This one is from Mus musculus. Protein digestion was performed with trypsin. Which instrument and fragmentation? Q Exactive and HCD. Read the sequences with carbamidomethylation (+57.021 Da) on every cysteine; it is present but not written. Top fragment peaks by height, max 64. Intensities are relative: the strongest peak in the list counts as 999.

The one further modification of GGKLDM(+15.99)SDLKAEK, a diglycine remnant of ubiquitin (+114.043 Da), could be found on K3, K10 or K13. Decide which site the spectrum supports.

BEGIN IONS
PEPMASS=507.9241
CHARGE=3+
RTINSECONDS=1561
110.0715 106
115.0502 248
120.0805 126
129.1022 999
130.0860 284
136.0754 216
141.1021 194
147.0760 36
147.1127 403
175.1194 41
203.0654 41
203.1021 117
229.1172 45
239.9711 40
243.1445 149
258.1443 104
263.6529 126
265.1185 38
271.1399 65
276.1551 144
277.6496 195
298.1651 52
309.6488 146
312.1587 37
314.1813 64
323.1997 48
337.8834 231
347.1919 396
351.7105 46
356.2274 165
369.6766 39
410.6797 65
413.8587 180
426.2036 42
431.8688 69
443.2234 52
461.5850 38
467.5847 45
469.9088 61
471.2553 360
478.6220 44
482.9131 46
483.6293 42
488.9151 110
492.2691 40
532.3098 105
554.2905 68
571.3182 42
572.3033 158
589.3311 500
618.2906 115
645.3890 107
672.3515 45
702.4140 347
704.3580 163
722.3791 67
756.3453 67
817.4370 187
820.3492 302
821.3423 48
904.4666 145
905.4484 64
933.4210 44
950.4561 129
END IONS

The site is K10: GGKLDM(+15.99)SDLK(+114.04)AEK. When tested against y1 at 147.1127, y2 at 276.1551 and y3 at 347.1919, the placement at K10 holds and the placement at K13 does not. Checked against b5 at 471.2553, y4 at 589.3311 and y5 at 702.4140: K10 fits, no fit for K3.

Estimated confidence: confident
What each peak is:
y1 +K	147.1127
y2 +E	276.1551
y3 +A	347.1919
y4 +K(+114.04)	589.3311
y5 +L	702.4140
y5^2	351.7105
y6 +D	817.4370
y7 +S	904.4666
y11^2	704.3580
y11^3	469.9088
y12^3 +G	488.9151
b2 +GG	115.0502
b3 +K	243.1445
b4 +L	356.2274
b5 +D	471.2553
b6 +M(+15.99)	618.2906
b6^2	309.6488
b8 +SD	820.3492
b8^2	410.6797
y1-H2O	129.1022
y1-NH3	130.0860
y2-H2O	258.1443
y4-H2O	571.3182
y4-NH3	572.3033
b6-CH4SO	554.2905
internal SD	203.0654
internal LD	229.1172
internal K(+114.04)A	314.1813
internal K(+114.04)AE	443.2234